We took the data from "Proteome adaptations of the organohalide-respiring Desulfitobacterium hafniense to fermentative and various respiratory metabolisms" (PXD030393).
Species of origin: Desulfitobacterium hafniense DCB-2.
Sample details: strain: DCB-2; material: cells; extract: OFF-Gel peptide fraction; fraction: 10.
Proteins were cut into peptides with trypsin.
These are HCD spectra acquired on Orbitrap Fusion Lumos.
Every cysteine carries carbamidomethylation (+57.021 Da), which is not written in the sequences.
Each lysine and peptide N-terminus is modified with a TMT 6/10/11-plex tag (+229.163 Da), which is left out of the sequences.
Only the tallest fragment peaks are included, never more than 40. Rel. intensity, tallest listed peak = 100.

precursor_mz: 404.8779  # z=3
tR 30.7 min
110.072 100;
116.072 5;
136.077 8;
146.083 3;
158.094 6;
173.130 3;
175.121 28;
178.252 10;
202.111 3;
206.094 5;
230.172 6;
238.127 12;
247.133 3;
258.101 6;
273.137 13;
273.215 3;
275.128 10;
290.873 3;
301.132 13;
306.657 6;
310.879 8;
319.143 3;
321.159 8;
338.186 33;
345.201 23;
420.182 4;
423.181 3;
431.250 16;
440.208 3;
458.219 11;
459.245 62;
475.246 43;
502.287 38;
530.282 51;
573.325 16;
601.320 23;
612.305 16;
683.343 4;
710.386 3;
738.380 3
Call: DNAAHHYR, very strong
Modified residues: only the fixed ones
Chemical formula: C49[13C]4H78N17[15N]O15
Explained intensity: 90%
Cleavages seen: 7 of 7
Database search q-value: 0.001
Protein: Putative zinc-finger domain-containing protein (Dhaf_0765, B8FW43)
Residues: 144-151
Organism: Desulfitobacterium hafniense
Explained peaks: immonium H = 110.072 | immonium Y = 136.077 | y(1)-NH3 = 158.094 | y(1) = 175.121 | whole tag = 230.172 | y(3)^2 = 238.127 | internal HH-CO = 247.133 | internal HY-CO = 273.137 | internal HH = 275.128 | internal HY = 301.132 | y(4)^2 = 306.657 | y(2)-NH3 = 321.159 | y(2) = 338.186 | b(1) = 345.201 | a(2) = 431.250 | y(3)-NH3 = 458.219 | b(2) = 459.245 | y(3) = 475.246 | a(3) = 502.287 | b(3) = 530.282 | a(4) = 573.325 | b(4) = 601.320 | y(4) = 612.305 | y(5) = 683.343 | a(5) = 710.386 | b(5) = 738.380